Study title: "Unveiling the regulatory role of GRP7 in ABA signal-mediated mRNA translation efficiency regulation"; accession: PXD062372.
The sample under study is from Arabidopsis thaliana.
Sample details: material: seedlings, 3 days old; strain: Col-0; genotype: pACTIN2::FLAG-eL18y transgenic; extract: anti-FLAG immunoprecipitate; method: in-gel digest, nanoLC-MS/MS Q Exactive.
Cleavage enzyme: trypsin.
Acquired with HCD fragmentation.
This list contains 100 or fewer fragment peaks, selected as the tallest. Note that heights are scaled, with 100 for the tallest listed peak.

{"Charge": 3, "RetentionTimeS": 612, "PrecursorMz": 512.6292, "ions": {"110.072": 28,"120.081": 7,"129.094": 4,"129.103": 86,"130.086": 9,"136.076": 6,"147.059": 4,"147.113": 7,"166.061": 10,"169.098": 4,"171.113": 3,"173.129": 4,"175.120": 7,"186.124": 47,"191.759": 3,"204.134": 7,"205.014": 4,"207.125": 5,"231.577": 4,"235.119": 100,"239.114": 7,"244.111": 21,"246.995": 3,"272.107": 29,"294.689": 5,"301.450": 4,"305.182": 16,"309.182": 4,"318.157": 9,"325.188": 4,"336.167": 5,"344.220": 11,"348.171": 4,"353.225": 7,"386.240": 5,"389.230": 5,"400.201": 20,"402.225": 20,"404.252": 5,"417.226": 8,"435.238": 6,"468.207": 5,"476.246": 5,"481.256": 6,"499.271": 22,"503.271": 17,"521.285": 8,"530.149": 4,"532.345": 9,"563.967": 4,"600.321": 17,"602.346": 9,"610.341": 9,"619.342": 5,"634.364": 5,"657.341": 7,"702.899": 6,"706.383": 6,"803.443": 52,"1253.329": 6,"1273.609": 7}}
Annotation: 147.113 y1 +K, 204.134 y2 +G, 305.182 y3 +T, 404.252 y4 +V, 532.345 y5 +K, 706.383 y6 +C(pam), 803.443 y7 +P, 402.225 y7++, 619.342 y11++, 171.113 b2 +IG, 634.364 b6, 129.103 y1-H2O, 130.086 y1-NH3, 186.124 y2-H2O, 386.240 y4-H2O, 610.341 y11-H2O++, 702.899 y13-H2O++, 318.157 internal PHT-H2O, 336.167 internal PHT, 400.201 internal PC(pam)K, 435.238 internal PHTV, 499.271 internal VPC(pam)K, 600.321 internal PC(pam)KVT, 657.341 internal PC(pam)KVTG, 110.072 imm H
Peptide: IGKPHTVPC(pam)KVTGK (prob. 0.90)
Chemical formula: C68H118N20O18S | Theoretical neutral mass: 1534.8654 Da | Precursor error: +0.3 ppm | Intensity explained: 54% | Precursor neutral mass: 1534.866 Da